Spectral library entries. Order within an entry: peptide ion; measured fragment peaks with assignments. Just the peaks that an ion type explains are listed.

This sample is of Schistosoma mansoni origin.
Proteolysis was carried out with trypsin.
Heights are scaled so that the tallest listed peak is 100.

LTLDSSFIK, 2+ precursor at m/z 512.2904
74.061 3 immonium T
84.081 11 immonium K-NH3
86.097 100 immonium L/I
120.081 20 immonium F
129.102 12 y1-H2O+
130.086 6 y1-NH3+
147.113 9 y1+
187.144 17 a2+
197.128 5 b2-H2O+
215.139 7 b2+
260.196 4 y2+
304.130 2 internal-SSF-H2O
322.139 2 internal-SSF
581.330 5 y5+
696.356 5 y6+
809.435 5 y7+
910.484 3 y8+
P(correct): 99%

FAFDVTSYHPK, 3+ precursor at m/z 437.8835
110.071 25 immonium H
120.081 100 immonium F
129.102 13 y1-H2O+
130.086 5 y1-NH3+
136.076 11 immonium Y
147.113 7 y1+
173.128 4 internal-VT-CO
183.113 2 internal-VT-H2O
187.108 6 internal-DV-CO
191.118 24 y3++
201.123 6 internal-VT
215.102 2 internal-DV
219.113 11 b2+
226.154 3 y2-H2O+
235.110 4 internal-FD-CO
244.165 11 y2+
263.102 8 internal-FD
273.133 1 internal-YH-CO
301.129 4 internal-YH
334.140 6 internal-AFD
362.174 1 internal-FDV
363.212 1 y3-H2O+
370.150 5 internal-SYH-H2O
381.224 4 y3+
388.161 6 internal-SYH
481.208 3 b4+
489.209 4 internal-TSYH
544.288 2 y4+
631.318 5 y5+
732.366 7 y6+
831.438 2 y7+
946.458 2 y8+
P(correct): 99%